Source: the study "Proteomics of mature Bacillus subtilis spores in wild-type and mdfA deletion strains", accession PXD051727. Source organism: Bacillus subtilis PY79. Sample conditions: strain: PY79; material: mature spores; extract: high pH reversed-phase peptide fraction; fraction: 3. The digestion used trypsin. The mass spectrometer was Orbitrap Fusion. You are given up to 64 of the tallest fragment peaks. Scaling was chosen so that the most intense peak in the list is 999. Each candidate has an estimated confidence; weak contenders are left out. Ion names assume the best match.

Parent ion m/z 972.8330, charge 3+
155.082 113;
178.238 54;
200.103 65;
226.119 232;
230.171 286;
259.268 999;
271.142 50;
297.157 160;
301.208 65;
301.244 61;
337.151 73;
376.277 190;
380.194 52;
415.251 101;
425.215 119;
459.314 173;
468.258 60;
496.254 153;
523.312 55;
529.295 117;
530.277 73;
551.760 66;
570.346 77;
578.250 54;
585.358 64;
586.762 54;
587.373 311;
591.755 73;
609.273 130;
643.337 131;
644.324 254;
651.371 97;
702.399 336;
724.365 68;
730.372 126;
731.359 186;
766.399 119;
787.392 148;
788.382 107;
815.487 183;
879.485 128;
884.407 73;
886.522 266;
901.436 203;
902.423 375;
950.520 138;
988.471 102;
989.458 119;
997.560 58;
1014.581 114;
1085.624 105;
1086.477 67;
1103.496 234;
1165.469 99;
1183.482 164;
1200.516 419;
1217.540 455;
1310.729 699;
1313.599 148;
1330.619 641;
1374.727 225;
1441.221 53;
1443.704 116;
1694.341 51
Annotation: 376.277 y1 +K(+229.16), 523.312 y2 +M(+15.99), 651.371 y3 +Q, 766.399 y4 +D, 879.485 y5 +I, 950.520 y6 +A, 1374.727 y11, 301.208 b1 +(+229.16)-A, 415.251 b2 +N, 529.295 b3 +N, 643.337 b4 +N, 730.372 b5 +S, 787.392 b6 +G, 902.423 b7 +N(+0.98), 989.458 b8 +S, 1103.496 b9 +N, 1217.540 b10 +N, 1330.619 b11 +L, 1443.704 b12 +L, 459.314 y2-CH4SO, 587.373 y3-CH4SO, 702.399 y4-CH4SO, 815.487 y5-CH4SO, 886.522 y6-CH4SO, 1014.581 y7-CH4SO, 1085.624 y8-CH4SO, 1310.729 y11-CH4SO, 884.407 b7-H2O, 1086.477 b9-NH3, 1200.516 b10-NH3, 1313.599 b11-NH3, 200.103 internal GAA, 226.119 internal PGA, 271.142 internal AAQ, 297.157 internal PGAA, 425.215 internal PGAAQ, 496.254 internal PGAAQA, 230.171 tag ion
Candidate: (+229.16)-ANNNSGN(+0.98)SNNLLVPGAAQAIDQM(+15.99)K(+229.16)
Confidence: possible, 45%
Also possible: (+229.16)-ANNNSGNSN(+0.98)NLLVPGAAQAIDQM(+15.99)K(+229.16) [possible, 40%]; (+229.16)-ANNNSGNSNN(+0.98)LLVPGAAQAIDQM(+15.99)K(+229.16) [unlikely, 5%]
The fragments leave the site open.
Species: Bacillus subtilis
Neutral mass: 2915.477 Da